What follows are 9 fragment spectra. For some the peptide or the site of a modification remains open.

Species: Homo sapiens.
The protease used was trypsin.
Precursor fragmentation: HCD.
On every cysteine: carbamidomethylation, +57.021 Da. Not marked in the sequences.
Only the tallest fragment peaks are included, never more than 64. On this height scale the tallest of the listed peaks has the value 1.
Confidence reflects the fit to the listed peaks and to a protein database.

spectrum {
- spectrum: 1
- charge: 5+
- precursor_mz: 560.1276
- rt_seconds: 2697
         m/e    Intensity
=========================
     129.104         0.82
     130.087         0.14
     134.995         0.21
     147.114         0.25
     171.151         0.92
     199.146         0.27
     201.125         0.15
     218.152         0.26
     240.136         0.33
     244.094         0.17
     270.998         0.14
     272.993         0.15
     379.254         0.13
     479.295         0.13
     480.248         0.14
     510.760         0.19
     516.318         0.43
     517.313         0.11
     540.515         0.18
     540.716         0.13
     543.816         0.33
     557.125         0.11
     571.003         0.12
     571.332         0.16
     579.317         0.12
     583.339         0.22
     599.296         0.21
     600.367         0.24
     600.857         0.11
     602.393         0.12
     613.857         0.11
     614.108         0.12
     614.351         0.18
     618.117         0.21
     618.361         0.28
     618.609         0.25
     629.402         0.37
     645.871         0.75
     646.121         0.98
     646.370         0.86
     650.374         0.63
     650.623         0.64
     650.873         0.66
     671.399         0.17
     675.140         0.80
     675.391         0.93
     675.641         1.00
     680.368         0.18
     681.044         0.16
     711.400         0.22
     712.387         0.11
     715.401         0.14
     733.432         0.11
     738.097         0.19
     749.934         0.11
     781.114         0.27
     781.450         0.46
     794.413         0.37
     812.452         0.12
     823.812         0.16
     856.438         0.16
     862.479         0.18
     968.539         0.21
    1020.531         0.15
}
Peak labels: y1-18 129.10; y1-17 130.09; y1 147.11; a2 171.15; b2 199.15; y2-17 201.13; y2 218.15; y7^2 379.25; y9^2 479.30; y5 516.32; y10^2 543.82; b15^3 571.00; b15^3 isotope 571.33; y6 629.40; y18^3 671.40; y20^3 738.10; y21^3 781.11; y21^3 isotope 781.45; y22^3 823.81
Best candidate: VVEKEAETERKKAVIEAEKIAQVAK (prob. 99%)
Share of listed intensity explained: 30%
Backbone bonds with an ion: 12 of 24

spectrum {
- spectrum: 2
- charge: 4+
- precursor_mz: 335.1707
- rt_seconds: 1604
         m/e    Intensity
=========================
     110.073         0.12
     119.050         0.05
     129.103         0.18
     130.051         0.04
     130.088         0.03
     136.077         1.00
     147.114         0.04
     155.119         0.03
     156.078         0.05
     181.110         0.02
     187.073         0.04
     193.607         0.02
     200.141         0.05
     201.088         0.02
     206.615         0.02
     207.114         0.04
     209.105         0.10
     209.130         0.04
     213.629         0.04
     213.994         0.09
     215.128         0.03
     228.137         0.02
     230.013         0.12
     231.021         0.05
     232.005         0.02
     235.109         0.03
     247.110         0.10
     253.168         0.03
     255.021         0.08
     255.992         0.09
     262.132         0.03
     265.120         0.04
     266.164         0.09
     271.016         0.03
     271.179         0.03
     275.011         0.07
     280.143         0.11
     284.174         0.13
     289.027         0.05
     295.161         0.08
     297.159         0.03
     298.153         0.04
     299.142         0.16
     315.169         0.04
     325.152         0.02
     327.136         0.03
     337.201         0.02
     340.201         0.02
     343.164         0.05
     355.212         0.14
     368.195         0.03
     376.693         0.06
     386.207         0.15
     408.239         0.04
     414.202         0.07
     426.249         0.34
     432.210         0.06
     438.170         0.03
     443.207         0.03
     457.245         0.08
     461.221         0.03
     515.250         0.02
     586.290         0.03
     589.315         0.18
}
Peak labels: H immonium 110.07; y1-18 129.10; y1-17 130.09; Y immonium 136.08; y1 147.11; internal-AH-28 181.11; internal-AD 187.07; b4^2 193.61; b2 200.14; internal-AE 201.09; internal-YA-28 207.11; internal-AH 209.11; y4^2 213.63; internal-YA 235.11; b3-18 253.17; y2-18 266.16; b3 271.18; internal-AAH 280.14; y2 284.17; y5^2 295.16; internal-YY-28 299.14; internal-KAD 315.17; internal-YY 327.14; y3-18 337.20; y3 355.21; b4-18 368.20; y6^2 376.69; b4 386.21; y4-18 408.24; y4 426.25; y7-18^2 432.21; internal-YAAH 443.21; b5 457.25; b6 586.29; y5 589.32
Best candidate: AKADAEYYAAHK (prob. 99%)
Share of listed intensity explained: 73%
Backbone bonds with an ion: 10 of 11

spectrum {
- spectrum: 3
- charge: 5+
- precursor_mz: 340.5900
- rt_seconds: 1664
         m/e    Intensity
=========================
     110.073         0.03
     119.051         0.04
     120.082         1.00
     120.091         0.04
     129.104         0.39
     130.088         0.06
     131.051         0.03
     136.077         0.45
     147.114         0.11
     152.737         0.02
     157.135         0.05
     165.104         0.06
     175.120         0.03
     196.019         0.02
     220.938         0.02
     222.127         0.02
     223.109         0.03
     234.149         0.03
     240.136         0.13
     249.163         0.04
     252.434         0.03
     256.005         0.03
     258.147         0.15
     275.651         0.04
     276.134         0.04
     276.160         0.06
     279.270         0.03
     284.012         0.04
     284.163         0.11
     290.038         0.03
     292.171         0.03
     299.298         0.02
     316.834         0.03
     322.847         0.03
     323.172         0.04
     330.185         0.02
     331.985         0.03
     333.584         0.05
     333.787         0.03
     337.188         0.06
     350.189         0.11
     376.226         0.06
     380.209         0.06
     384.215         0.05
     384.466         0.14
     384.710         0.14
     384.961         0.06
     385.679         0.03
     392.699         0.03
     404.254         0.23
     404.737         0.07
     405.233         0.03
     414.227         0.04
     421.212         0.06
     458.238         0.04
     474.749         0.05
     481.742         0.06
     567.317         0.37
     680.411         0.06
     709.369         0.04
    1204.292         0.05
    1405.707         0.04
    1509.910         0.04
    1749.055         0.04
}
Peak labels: F immonium 120.08; y1-18 129.10; y1-17 130.09; Y immonium 136.08; y1 147.11; y2-18 258.15; y4-17^2 275.65; b2 276.13; y2 276.16; y4^2 284.16; internal-YK 292.17; b8^3 316.83; prec-17^5 337.19; y6^2 376.23; y3 404.25; y7^2 404.74; internal-YKE 421.21; b8^2 474.75; y4 567.32; y5 680.41
Best candidate: FQKEKETGALYKEK (prob. 99%)
Share of listed intensity explained: 64%
Backbone bonds with an ion: 8 of 13

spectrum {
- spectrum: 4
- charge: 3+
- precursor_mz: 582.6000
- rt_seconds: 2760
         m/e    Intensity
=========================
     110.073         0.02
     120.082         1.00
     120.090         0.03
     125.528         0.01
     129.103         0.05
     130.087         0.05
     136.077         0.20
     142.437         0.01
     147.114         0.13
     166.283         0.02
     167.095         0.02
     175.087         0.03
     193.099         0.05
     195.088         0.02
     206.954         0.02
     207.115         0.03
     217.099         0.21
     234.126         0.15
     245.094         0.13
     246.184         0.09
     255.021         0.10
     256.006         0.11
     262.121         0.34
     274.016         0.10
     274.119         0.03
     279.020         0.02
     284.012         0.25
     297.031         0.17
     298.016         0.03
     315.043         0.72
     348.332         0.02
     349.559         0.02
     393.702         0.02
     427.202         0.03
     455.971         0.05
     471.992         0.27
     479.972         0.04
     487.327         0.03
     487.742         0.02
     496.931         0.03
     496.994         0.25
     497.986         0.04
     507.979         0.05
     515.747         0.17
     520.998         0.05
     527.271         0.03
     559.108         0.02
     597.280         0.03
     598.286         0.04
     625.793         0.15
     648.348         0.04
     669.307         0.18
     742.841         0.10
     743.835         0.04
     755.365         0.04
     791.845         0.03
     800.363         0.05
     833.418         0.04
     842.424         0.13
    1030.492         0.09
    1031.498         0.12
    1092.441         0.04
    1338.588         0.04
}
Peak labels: H immonium 110.07; F immonium 120.08; y1-18 129.10; y1-17 130.09; Y immonium 136.08; y1 147.11; internal-GH-28 167.10; internal-GH 195.09; a2 234.13; b2-17 245.09; y2 246.18; b2 262.12; y9^2 515.75; y10^2 597.28; y11^2 625.79; y5 648.35; y12^2 669.31; y13^2 742.84; y7 842.42; y9 1030.49; y9 isotope 1031.50
Best candidate: FNFSGYGMGHCLQ(deam)VK (prob. 99%)
Share of listed intensity explained: 50%
Backbone bonds with an ion: 9 of 14

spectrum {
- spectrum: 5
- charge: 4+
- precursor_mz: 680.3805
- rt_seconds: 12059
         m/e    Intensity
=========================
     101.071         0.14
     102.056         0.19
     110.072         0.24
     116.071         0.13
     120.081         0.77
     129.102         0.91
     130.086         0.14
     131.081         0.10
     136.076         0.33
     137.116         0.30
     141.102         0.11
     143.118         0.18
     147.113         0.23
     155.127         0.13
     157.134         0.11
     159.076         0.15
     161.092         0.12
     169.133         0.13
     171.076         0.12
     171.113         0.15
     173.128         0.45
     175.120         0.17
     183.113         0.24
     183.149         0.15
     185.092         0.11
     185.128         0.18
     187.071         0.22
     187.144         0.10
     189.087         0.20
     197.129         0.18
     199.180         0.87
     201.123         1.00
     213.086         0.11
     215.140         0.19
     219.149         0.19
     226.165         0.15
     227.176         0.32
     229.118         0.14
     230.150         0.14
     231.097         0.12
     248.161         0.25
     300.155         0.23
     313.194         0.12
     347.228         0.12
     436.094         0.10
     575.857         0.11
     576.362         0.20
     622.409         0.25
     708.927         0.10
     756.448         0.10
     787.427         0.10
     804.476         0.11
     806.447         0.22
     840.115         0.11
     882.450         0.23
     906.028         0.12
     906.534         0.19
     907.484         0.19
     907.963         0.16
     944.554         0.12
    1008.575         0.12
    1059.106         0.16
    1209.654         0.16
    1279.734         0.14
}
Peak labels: Q immonium 101.07; E immonium 102.06; y2-17^2 116.07; y1-18 129.10; y1-17 130.09; y1 147.11; a2 173.13; b2-18 183.11; b2 201.12; y2-18 230.15; y2 248.16; y3 347.23; y5 576.36; y21^3 787.43; y7 804.48; y22^3 806.45; y23^3 840.12; y17^2 1008.58; y18^2 1059.11
Best candidate: ISTGGGETEETLKKLLQEEVTKVTK (prob. 90%)
Share of listed intensity explained: 36%
Backbone bonds with an ion: 10 of 24

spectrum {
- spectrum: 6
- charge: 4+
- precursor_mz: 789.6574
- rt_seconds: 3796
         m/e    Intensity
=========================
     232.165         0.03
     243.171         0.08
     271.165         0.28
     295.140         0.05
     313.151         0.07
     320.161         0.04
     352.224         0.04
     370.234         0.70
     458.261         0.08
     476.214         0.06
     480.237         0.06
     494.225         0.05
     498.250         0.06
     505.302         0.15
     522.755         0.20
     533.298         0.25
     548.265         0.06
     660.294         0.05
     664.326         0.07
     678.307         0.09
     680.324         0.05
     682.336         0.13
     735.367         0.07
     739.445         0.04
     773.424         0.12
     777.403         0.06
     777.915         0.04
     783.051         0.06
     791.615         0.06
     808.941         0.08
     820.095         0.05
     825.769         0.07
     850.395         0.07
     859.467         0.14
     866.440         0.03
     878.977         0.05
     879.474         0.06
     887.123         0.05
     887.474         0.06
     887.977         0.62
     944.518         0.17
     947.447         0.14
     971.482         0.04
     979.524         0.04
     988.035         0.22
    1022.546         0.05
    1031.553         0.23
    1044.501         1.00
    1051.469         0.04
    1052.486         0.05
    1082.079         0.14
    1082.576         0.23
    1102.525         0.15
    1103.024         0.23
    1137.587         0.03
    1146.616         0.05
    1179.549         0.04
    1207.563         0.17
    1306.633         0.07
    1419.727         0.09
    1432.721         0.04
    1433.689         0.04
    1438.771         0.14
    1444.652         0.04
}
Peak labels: nothing assigned
Best candidate: KIEKFTAQFSSLGTYCLEQLYLQKMK at M+1 (prob. 25%); alternatively KIEKFTAQ(deam)FSSLGTYCLEQLYLQKMK (prob. 15%); alternatively KIEKFTAQFSSLGTYCLEQ(deam)LYLQKMK (prob. 10%); alternatively KIEKFTAQFSSLGTYCLEQLYLQ(deam)KMK (prob. 10%)

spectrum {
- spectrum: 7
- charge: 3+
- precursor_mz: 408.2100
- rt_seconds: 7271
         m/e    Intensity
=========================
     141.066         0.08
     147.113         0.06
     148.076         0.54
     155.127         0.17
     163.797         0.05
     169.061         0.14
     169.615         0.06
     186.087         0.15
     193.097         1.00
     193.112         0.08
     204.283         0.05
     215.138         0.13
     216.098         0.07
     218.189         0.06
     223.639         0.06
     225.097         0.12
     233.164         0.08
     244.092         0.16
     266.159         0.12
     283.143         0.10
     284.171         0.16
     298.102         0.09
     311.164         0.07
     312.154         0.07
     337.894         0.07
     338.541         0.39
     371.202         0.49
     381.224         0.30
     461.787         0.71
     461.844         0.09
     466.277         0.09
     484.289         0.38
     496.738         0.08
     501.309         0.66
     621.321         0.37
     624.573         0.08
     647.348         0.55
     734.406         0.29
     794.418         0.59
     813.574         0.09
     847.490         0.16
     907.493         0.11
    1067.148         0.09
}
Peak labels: y1 147.11; b2-17 169.06; b2 186.09; y2-18 266.16; y2 284.17; b3-17 298.10; y3 371.20; y4-18 466.28; y4 484.29; y5 647.35; y6 794.42; y7 907.49
Best candidate: ANELFYLSHK at M+1 (prob. 80%); alternatively AN(deam)ELFYLSHK (prob. 10%)
The extra dalton could be deamidation or an isotope peak.

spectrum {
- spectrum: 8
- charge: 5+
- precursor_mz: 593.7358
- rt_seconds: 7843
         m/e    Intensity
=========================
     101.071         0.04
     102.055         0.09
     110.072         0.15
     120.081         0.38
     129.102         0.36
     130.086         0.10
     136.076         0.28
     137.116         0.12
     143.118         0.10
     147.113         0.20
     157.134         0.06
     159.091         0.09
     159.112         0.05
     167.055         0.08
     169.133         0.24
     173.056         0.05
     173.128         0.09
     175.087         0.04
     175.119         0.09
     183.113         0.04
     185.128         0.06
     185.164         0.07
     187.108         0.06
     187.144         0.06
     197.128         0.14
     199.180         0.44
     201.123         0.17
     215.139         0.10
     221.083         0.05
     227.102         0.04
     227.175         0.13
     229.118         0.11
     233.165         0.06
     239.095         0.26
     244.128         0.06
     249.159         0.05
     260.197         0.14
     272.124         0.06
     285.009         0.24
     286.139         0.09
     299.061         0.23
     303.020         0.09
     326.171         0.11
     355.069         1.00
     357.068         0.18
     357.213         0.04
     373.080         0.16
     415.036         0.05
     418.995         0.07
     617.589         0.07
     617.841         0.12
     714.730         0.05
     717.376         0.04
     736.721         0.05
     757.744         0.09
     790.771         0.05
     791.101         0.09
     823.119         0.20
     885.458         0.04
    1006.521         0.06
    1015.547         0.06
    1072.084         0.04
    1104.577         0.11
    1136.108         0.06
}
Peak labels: E immonium 102.06; y1-18 129.10; y1-17 130.09; y1 147.11; a2 199.18; b2 227.18; y2 260.20; internal-DGV 272.12; internal-IDG 286.14; internal-PVE 326.17; y18^3 714.73; y19^3 757.74; y20^3 790.77; y20^3 isotope 791.10; y21^3 823.12; y19^2 1136.11
Best candidate: IIDGVPVEITEKETREERIITGPEIK (prob. 90%)
Share of listed intensity explained: 28%
Backbone bonds with an ion: 7 of 25

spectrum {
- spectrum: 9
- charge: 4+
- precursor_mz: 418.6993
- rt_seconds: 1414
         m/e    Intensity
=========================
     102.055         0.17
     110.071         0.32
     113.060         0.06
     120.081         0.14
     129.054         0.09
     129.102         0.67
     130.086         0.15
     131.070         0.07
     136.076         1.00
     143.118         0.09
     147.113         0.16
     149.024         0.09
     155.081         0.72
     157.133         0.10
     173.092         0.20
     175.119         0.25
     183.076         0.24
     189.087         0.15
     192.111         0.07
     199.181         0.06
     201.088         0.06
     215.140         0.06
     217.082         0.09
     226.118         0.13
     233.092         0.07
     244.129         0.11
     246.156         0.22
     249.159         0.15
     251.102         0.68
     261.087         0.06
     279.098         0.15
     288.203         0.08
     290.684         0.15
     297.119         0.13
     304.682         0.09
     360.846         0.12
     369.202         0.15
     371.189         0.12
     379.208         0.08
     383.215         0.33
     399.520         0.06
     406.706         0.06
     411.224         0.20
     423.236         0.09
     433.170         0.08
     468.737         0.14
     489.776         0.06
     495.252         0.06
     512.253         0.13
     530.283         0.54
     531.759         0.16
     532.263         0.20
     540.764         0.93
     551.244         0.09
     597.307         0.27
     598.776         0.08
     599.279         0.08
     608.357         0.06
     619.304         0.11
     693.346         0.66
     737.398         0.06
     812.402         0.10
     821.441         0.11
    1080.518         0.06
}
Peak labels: a1 102.06; H immonium 110.07; F immonium 120.08; Y immonium 136.08; a2 173.09; y1 175.12; b2-18 183.08; y3^2 192.11; b2 201.09; internal-DK 244.13; y2 246.16; internal-N(deam)Y-28 251.10; internal-N(deam)Y 279.10; y9^3 360.85; y3 383.22; y6^2 411.22; y7^2 468.74; y8^2 512.25; y4 530.28; y9-18^2 531.76; y9-18^2 isotope 532.26; y9^2 540.76; y10^2 597.31; y5 693.35; y6 821.44; y9 1080.52
Best candidate: EAN(deam)YIGSDKYFHAR (prob. 98%)
Share of listed intensity explained: 61%
Backbone bonds with an ion: 11 of 13